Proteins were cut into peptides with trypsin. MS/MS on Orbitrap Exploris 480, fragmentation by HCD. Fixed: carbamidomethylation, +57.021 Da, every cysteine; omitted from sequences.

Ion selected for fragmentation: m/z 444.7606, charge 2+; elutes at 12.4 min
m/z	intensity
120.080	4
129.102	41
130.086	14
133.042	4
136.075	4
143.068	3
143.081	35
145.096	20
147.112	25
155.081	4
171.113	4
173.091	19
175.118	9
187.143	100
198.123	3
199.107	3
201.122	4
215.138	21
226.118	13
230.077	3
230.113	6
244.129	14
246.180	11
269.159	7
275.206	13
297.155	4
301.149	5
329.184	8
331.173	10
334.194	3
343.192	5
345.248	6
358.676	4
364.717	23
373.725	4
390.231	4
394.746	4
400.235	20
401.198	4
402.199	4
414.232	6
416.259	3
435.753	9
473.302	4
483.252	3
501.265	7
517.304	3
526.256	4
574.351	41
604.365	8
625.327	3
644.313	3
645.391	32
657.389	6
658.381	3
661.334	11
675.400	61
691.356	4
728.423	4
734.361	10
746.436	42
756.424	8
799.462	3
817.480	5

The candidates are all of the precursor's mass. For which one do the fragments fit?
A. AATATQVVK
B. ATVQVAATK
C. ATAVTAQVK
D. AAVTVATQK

Best fit: A
b and y ion matches: 11 for A, 4 for B, 7 for C and 6 for D.

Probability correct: 0.99
Annotated peaks: y1-H2O 129.102, y1-NH3 130.086, b2 143.081, AT-CO internal 145.096, y1 147.112, AT-H2O internal 155.081, AT internal 173.091, b3-H2O 226.118, TQ internal 230.113, b3 244.129, y2 246.180, b4-H2O 297.155, ATQ internal 301.149, y3 345.248, y7-H2O(2+) 364.717, y7(2+) 373.725, y8-H2O(2+) 400.235, TATQ internal 402.199, precursor-H2O(2+) 435.753, y4 473.302, b6-H2O 526.256, y5 574.351, b7-H2O 625.327, y6 645.391, y7-H2O 728.423, y7 746.436, y8-H2O 799.462, y8 817.480